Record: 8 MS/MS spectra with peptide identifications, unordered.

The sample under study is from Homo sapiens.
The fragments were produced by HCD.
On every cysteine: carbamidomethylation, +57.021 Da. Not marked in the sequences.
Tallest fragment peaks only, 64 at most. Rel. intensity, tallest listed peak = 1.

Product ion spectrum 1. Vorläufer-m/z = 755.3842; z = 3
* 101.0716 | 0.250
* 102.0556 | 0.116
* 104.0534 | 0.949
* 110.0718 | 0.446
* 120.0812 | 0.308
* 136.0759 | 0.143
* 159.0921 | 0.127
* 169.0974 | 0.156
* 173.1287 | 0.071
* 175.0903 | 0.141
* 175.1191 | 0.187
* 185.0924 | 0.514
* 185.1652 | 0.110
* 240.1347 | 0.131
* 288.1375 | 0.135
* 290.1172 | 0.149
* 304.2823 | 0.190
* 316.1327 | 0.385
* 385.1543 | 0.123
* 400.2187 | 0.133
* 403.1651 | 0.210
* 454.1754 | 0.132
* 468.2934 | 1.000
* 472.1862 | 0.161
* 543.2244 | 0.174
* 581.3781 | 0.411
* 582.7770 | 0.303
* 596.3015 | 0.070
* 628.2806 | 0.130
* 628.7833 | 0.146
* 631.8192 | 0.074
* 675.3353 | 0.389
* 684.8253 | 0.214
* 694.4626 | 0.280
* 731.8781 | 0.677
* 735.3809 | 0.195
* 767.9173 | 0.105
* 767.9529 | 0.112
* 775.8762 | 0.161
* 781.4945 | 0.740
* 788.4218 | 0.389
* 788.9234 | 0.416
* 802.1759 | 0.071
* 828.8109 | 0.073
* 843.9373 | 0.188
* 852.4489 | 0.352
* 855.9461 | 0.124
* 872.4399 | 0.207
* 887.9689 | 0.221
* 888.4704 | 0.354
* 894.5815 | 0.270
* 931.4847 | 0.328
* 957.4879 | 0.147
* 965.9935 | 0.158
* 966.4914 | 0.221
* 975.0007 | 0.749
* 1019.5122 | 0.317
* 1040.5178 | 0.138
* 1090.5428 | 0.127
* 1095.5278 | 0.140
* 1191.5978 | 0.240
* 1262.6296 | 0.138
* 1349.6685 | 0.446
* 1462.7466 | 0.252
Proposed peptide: [+42.0106]-AAMSSAQIISATAFHSSMALAR
Assignment confidence: probable, 90%
Ion assignments:
104.05  imm(M)
975.00  y19++
731.88  y14++
185.09  b2
1349.67  y13
110.07  imm(H)
788.92  y15++ isotope
675.34  y13++
788.42  y15++
316.13  b3
888.47  y17++ isotope
852.45  y16++
931.48  y18++
1019.51  y9
120.08  imm(F)
1462.75  y14
101.07  imm(Q)
1191.60  y11
887.97  y17++
966.49  y19-NH3++
403.17  b4
872.44  y8
735.38  y7
843.94  y16-NH3++
175.12  y1
543.22  b6-H2O
472.19  b5-H2O
965.99  y19-H2O++
290.12  int AMS
1262.63  y12
1040.52  y20++
288.14  a3
400.22  int SAQI
1090.54  y10
385.15  b4-H2O
631.82  y12++
596.30  y11++

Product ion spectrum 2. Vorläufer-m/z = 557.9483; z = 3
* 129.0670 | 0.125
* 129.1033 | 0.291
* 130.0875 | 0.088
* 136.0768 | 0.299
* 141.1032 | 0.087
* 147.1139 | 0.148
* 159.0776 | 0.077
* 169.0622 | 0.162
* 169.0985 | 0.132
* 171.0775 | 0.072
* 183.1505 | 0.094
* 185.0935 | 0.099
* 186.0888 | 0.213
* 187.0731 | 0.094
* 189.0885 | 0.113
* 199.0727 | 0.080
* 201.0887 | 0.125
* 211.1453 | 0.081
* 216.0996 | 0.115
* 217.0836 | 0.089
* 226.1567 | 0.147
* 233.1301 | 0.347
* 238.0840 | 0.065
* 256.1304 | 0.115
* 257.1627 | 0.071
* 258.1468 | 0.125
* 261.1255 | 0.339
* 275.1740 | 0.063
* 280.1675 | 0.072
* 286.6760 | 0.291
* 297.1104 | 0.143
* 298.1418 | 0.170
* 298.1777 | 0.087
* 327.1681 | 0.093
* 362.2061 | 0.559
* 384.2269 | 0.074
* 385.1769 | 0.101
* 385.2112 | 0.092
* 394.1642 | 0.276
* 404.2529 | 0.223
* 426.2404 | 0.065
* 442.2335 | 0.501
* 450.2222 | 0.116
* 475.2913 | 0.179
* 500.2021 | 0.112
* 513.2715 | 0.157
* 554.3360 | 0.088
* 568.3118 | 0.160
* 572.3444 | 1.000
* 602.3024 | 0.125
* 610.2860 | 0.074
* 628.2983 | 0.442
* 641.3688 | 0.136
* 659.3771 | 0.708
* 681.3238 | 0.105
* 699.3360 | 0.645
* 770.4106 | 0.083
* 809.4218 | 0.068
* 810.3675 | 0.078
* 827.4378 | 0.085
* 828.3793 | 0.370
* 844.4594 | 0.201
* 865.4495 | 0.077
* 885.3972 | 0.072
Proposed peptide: KPSAEDAEGQSPLSQK
Assignment confidence: confident, 99%
Ion assignments:
572.34  y5
659.38  y6
699.34  b7
362.21  y3
628.30  b6
828.38  b8
129.10  y1-H2O
286.68  y5++
186.09  int GQ
844.46  y8
475.29  y4
513.27  b5
147.11  y1
226.16  b2
641.37  y6-H2O
201.09  int AE
258.15  y2-NH3
216.10  int QS
256.13  int PSA
500.20  int PSAED
681.32  b7-H2O
385.18  int PSAE
185.09  int PS
187.07  int DA
183.15  int PL-CO
385.21  int SPLS
130.09  y1-NH3
554.34  y5-H2O
298.18  int SPL
827.44  y8-NH3
770.41  y7-NH3
211.15  int PL
810.37  b8-H2O
159.08  int SA
384.23  b4
610.29  b6-H2O
885.40  b9
280.17  int SPL-H2O
257.16  y2-H2O
426.24  int QSPL
275.17  y2

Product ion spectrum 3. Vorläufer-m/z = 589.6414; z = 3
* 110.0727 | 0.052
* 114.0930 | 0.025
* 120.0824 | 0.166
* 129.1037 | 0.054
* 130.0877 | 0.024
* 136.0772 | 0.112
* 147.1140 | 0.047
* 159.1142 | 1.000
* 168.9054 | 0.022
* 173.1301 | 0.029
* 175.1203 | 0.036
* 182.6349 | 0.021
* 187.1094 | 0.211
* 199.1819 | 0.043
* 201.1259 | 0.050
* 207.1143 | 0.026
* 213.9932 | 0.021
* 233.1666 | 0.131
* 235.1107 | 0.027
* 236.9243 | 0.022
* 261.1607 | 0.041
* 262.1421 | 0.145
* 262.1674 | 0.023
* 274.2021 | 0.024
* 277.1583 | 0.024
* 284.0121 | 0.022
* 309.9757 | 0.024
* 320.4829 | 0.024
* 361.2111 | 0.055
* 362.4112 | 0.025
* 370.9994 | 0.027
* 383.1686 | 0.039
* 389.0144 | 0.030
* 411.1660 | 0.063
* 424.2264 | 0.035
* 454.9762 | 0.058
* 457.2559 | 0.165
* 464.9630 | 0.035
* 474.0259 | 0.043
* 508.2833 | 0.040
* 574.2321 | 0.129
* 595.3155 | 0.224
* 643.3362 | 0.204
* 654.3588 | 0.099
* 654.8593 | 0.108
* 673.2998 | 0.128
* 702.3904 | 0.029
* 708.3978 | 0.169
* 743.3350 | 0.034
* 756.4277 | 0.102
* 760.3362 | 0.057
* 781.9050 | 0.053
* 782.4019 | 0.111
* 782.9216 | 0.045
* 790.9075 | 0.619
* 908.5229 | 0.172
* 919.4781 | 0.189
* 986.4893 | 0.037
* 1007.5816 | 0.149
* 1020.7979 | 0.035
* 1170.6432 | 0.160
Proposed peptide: SVGSEHYVSILSFVDK
Assignment confidence: confident, 99%
Ion assignments:
159.11  a2
790.91  y14++
595.32  y5
187.11  b2
908.52  y8
708.40  y6
120.08  imm(F)
1170.64  y10
1007.58  y9
262.14  y2
136.08  imm(Y)
782.40  y14-NH3++
654.86  y11++ isotope
654.36  y11++
411.17  int GSEH
760.34  b7
361.21  y3
129.10  y1-H2O
781.91  y14-H2O++
110.07  imm(H)
201.13  int SI
147.11  y1
508.28  y4
173.13  int SI-CO
235.11  int SF
207.11  int SF-CO
130.09  y1-NH3

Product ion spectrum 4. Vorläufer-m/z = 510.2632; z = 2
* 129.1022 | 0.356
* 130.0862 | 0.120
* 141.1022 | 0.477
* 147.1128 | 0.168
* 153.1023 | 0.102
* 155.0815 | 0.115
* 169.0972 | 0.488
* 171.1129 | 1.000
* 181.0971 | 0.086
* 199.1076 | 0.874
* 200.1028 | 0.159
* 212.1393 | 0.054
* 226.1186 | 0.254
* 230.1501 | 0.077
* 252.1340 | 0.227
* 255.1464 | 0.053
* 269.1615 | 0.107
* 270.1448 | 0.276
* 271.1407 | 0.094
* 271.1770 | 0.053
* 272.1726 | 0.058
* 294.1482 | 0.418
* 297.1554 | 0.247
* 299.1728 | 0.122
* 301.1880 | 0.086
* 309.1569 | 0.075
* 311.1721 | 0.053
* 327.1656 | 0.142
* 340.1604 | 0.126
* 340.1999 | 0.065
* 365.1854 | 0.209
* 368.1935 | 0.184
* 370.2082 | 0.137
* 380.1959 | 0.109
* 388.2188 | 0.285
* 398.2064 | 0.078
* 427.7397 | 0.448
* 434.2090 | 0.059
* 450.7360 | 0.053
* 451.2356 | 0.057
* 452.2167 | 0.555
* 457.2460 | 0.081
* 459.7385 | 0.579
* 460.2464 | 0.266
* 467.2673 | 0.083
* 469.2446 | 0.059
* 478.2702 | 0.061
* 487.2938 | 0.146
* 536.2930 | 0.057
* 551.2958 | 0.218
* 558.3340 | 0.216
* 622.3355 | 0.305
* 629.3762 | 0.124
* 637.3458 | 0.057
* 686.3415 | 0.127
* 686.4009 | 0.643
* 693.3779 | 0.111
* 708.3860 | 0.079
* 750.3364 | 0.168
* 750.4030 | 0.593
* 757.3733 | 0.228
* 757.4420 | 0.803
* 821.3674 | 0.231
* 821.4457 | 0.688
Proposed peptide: TPAGAAVSAM[+15.9949]K
Assignment confidence: confident, 99%
Ion assignments:
171.11  a2
199.11  b2
459.74  y10++
452.22  y4
427.74  y10-CH4SO++
294.15  y2
129.10  y1-H2O
388.22  y4-CH4SO
270.14  b3
226.12  int PAG
297.16  int PAGA
252.13  b3-H2O
365.19  y3
368.19  int PAGAA
147.11  y1
200.10  int AGA
327.17  b4
370.21  a5
299.17  a4
130.09  y1-NH3
380.20  b5-H2O
271.14  int AGAA
301.19  y3-CH4SO
181.10  b2-H2O
398.21  b5
230.15  y2-CH4SO
309.16  b4-H2O
469.24  b6
434.21  y4-H2O
451.24  y10-H2O++ isotope
450.74  y10-H2O++

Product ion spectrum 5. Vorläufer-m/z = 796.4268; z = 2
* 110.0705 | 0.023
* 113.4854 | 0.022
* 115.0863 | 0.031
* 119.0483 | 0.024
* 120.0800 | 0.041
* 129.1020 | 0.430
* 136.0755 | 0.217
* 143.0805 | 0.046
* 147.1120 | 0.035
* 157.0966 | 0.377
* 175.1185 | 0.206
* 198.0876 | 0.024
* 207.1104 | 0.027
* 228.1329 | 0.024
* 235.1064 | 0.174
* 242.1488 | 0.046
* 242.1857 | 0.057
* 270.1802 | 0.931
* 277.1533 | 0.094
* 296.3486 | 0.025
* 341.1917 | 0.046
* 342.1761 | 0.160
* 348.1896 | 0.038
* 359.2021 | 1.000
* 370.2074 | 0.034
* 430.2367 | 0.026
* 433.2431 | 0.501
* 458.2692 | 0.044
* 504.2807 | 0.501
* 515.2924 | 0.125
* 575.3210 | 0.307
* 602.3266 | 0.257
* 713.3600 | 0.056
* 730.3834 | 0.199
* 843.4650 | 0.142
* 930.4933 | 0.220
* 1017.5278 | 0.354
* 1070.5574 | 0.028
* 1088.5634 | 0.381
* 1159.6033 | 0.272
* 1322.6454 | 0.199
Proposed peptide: [+43.0058]-LIYAASSLQSGVPSR
Assignment confidence: confident, 99%
Ion assignments:
359.20  y3
270.18  b2
504.28  b4
433.24  b3
129.10  a1
1088.56  y11
157.10  b1
1017.53  y10
575.32  b5
1159.60  y12
602.33  y6
930.49  y9
136.08  imm(Y)
175.12  y1
730.38  y7
235.11  int YA
342.18  y3-NH3
843.47  y8
515.29  y5
277.15  int IY
242.19  a2
713.36  y7-NH3
341.19  y3-H2O
242.15  int LQ
143.08  int AA
458.27  y4
348.19  int IYA
115.09  int AA-CO
1070.56  y11-H2O
207.11  int YA-CO

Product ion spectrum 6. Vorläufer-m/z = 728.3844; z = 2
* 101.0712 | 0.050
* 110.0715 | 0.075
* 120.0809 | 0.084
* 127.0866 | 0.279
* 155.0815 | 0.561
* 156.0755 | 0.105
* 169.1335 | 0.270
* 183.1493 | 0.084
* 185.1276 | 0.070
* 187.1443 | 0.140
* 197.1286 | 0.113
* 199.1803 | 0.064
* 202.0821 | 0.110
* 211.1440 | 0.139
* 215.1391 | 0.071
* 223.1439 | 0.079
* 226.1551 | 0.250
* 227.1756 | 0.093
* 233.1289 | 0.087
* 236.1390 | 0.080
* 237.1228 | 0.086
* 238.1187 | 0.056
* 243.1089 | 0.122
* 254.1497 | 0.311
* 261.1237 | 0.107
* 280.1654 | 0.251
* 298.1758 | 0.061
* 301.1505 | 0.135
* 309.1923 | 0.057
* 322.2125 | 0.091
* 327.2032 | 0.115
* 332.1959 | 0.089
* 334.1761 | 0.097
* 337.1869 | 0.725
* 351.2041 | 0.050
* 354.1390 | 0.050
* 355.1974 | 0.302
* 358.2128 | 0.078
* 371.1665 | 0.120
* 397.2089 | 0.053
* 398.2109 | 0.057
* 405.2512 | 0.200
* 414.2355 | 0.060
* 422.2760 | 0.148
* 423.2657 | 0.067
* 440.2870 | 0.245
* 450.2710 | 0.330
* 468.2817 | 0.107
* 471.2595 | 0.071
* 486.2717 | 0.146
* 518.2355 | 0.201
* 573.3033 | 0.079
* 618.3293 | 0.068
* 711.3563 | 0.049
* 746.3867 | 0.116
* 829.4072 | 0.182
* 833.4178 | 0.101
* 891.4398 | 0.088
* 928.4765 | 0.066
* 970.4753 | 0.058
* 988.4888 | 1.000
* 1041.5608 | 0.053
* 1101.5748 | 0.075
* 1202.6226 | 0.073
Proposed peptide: GPVTIPYPLFQSH
Assignment confidence: confident, 99%
Ion assignments:
988.49  y8
337.19  b4-H2O
155.08  b2
450.27  b5-H2O
254.15  b3
355.20  b4
127.09  a2
169.13  int PV-CO
280.17  int PVT-H2O
226.16  a3
440.29  a5
518.24  y4
486.27  int PLFQ
187.14  int TI-CO
211.14  int IP
243.11  y2
371.17  y3
746.39  int PYPLFQ
327.20  a4
197.13  int PV
468.28  b5
261.12  int PY
156.08  y1
891.44  y7
233.13  int PY-CO
183.15  int IP-CO
120.08  imm(F)
236.14  b3-H2O
573.30  int PLFQS
358.21  int PLF
110.07  imm(H)
1101.57  y9
1202.62  y10
471.26  int IPYP
215.14  int TI
618.33  int PYPLF
298.18  int PVT
970.48  y8-H2O
101.07  imm(Q)
354.14  y3-NH3

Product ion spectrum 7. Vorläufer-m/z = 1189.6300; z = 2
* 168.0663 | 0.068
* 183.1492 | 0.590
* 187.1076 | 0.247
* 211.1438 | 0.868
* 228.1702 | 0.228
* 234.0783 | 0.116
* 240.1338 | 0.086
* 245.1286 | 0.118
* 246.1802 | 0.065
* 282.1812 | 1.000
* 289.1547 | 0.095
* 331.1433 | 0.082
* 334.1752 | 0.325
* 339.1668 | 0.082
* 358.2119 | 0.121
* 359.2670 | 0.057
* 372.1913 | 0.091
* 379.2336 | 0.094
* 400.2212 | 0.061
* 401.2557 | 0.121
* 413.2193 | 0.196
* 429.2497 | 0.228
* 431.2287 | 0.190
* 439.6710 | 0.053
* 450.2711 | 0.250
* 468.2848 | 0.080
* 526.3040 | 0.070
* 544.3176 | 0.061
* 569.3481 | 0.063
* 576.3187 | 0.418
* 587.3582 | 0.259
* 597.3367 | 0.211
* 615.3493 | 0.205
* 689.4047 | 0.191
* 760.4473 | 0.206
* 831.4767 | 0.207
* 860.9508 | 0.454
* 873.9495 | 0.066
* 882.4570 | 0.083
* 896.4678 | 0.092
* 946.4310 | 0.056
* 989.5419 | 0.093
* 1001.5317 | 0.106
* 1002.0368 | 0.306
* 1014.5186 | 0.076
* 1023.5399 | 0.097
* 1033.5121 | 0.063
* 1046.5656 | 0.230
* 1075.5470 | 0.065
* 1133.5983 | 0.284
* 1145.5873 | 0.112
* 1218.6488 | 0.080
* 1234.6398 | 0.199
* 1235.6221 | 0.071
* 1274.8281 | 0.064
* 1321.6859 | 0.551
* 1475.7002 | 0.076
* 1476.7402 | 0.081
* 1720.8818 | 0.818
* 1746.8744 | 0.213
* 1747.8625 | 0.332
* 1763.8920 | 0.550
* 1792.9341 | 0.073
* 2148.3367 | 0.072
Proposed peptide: SVFPLAPSSK[+43.0058]STSGGTAALGCLVK
Assignment confidence: probable, 90%
Ion assignments:
282.18  int PLA
1321.69  y14
1763.89  y18
576.32  y5
334.18  b3
1133.60  y12
587.36  a6
187.11  b2
1046.57  y11
429.25  int FPLA
228.17  y2-H2O
1746.87  y18-NH3
597.34  b6-H2O
831.48  y8
760.45  y7
615.35  b6
1234.64  y13
413.22  b4-H2O
689.40  y6
431.23  b4
358.21  int FPL
379.23  int PLAP
989.54  y10
882.46  y18++
331.14  int LGC
1014.52  y21-NH3++
526.30  b5-H2O
873.95  y18-NH3++
246.18  y2
544.32  b5
359.27  y3

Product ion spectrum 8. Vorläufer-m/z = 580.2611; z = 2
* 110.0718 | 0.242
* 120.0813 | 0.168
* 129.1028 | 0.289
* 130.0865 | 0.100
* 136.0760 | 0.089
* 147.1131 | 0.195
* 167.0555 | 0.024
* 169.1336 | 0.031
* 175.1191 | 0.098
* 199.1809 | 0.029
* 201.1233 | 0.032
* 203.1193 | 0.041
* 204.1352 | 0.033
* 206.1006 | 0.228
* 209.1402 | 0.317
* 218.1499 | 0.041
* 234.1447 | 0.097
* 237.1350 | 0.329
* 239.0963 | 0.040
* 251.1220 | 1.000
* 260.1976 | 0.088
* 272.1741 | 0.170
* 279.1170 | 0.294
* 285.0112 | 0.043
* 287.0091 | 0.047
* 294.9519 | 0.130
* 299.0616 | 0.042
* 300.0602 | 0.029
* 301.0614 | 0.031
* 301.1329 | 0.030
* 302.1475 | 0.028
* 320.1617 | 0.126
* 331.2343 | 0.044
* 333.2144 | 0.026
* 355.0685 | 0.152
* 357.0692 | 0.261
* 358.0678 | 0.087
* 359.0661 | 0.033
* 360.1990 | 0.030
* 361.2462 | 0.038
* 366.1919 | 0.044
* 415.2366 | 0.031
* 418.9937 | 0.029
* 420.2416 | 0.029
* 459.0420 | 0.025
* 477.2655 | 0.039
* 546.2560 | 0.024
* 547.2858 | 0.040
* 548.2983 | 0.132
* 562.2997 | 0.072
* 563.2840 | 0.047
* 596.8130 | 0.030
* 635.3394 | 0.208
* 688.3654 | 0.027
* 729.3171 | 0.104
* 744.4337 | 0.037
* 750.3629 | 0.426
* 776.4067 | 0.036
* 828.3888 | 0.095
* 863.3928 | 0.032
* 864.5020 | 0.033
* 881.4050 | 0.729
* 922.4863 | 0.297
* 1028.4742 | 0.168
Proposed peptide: MFMDSAGSVSK
Assignment confidence: confident, 99%
Ion assignments:
251.12  a2
881.41  y9
750.36  y8
279.12  b2
129.10  y1-H2O
635.34  y7
147.11  y1
120.08  imm(F)
1028.47  y10
548.30  y6
130.09  y1-NH3
234.14  y2
477.27  y5
863.39  y9-H2O
420.24  y4
333.21  y3